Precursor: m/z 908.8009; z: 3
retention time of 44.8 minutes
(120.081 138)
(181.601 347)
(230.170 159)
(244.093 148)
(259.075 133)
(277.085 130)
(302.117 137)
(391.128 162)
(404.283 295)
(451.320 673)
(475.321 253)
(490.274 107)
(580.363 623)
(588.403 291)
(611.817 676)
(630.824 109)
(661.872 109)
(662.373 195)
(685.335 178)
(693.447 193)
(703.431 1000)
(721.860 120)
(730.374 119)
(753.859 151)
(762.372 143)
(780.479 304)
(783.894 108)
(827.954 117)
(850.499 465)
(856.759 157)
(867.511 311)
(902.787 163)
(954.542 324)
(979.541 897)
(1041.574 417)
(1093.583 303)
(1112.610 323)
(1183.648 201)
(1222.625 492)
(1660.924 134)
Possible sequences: {"[TMTpro]-VALDFENEM[Oxidation]ATAASSSSLEK[TMTpro]": 0.99}
PTMs: a TMTpro tag on the N-terminus, oxidation on M9 and a TMTpro tag on K20 | Molecular formula: C104[13C]14H192N24[15N]4O42S | Calculated mass: 2723.3821 Da | Matched intensity: 71%
Fragment annotation: 120.081 imm. F; 244.093 EN internal; 259.075 EM[Oxidation]-18 internal; 277.085 EM[Oxidation] internal; 391.128 NEM[Oxidation] internal; 404.283 b1; 451.320 y1; 475.321 b2; 580.363 y2; 588.403 b3; 693.447 y3; 703.431 b4; 780.479 y4; 850.499 b5; 867.511 y5; 954.542 y6; 979.541 b6; 1041.574 y7; 1093.583 b7; 1112.610 y8; 1183.648 y9; 1222.625 b8

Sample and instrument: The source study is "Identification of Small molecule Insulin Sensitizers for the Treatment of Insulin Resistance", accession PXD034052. Taxon: Mus musculus. Digestion protease: trypsin. Mass spectrometer: Orbitrap Eclipse. Fragmentation method: HCD.